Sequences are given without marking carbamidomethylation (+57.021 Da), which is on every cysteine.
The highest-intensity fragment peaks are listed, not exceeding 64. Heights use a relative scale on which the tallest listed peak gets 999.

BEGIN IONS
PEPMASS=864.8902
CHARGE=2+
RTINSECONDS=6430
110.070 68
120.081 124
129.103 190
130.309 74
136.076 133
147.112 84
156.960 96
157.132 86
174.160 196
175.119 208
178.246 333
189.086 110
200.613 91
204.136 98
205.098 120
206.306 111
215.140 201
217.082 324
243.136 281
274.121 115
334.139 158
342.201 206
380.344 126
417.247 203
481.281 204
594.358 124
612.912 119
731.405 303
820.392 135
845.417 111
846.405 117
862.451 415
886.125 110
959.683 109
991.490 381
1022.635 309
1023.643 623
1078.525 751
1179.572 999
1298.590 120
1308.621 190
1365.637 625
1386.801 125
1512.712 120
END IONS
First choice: SEFGETSEMSQVLER [99%]
Precursor error: -0.8 ppm | Explained intensity: 60% | Bond coverage: 10 of 14 | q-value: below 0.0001 | Protein match: Probable methylmalonyl-CoA mutase, mitochondrial (mmcm-1, Q23381) | Protein positions: 580-594 | Protein's organism: Caenorhabditis elegans | Measured neutral mass: 1727.766 Da
Ion assignments:
immonium F: 120.081
y1: 175.119
a2: 189.086
internal FG: 205.098
internal LE-CO: 215.140
b2: 217.082
internal LE: 243.136
internal EFG: 334.139
internal VLE: 342.201
y3: 417.247
y6: 731.405
y7-NH3: 845.417
y7: 862.451
y8: 991.490
y9: 1078.525
y10: 1179.572
y11: 1308.621
y12: 1365.637
y13: 1512.712

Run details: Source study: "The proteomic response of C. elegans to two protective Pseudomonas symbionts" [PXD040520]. The sample was prepared from Caenorhabditis elegans. Experimental condition: material: whole body; genotype: wild type; treatment: Escherichia coli OP50 (control); time: 12 h post L4 (young adult); medium: peptone-free medium plates. The protease here was trypsin. Instrument: Orbitrap Fusion Lumos, HCD.